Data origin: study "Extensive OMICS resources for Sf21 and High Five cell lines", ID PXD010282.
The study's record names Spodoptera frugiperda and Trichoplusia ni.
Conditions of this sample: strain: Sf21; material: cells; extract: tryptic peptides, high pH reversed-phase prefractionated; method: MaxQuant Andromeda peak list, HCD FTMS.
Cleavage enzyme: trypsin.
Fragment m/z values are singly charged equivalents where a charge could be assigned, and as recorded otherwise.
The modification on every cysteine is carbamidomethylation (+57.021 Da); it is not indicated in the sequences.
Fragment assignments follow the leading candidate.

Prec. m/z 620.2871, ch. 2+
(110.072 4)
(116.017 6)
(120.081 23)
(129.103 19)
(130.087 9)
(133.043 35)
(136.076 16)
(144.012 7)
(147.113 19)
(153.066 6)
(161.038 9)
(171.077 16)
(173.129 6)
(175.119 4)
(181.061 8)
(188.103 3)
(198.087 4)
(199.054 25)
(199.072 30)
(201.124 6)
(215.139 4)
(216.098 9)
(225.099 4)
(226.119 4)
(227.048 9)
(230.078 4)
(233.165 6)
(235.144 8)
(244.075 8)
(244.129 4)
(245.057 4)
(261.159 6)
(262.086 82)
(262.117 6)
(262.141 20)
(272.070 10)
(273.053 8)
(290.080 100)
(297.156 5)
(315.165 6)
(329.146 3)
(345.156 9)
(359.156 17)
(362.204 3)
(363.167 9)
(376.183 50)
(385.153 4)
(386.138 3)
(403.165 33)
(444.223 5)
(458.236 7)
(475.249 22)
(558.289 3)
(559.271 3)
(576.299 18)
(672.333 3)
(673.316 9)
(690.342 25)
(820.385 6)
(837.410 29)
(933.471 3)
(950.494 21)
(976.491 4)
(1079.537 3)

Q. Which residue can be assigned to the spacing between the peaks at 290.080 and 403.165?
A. With a residue mass of 113.084, leucine or isoleucine (L/I) matches the gap of 113.085.

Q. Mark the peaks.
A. y1 +K 147.113 | y2 +D 262.141 | y3 +N 376.183 | y4 +V 475.249 | y5 +T 576.299 | y6 +N 690.342 | y7 +F 837.410 | y8 +L 950.494 | y9 +E 1079.537 | b2 +CE 290.080 | b3 +L 403.165 | y1-18 129.103 | y1-17 130.087 | y2-18 244.129 | y3-17 359.156 | y5-18 558.289 | y5-17 559.271 | y6-18 672.333 | y6-17 673.316 | y7-17 820.385 | y8-17 933.471 | b2-18 272.070 | b3-18 385.153 | a1 133.043 | a2 262.086 | internal-TV-28 173.129 | internal-NT-28 188.103 | internal-NT-18 198.087 | internal-TV 201.124 | internal-NT 216.098 | internal-ND 230.078 | internal-LF-28 233.165 | internal-LF 261.159 | internal-FN 262.117 | internal-NTV-18 297.156 | internal-NTV 315.165 | internal-VND 329.146 | internal-FNT-18 345.156 | internal-FNT 363.167 | Imm-F 120.081

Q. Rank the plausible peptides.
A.
1) CELFNTVNDK, 0.99

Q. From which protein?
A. Glycogen [starch] synthase (LOC118280302, A0A9R0F125, Spodoptera frugiperda), residues 475 to 484; number of other genes with the same peptide: 1.

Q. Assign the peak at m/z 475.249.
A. The identity of the m/z 475.249 peak is y4: the last 4 residues (VNDK), charge 1+.

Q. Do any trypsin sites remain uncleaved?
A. The peptide contains none.

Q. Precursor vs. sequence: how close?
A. A theoretical m/z of 620.2873 puts the error at -0.4 ppm.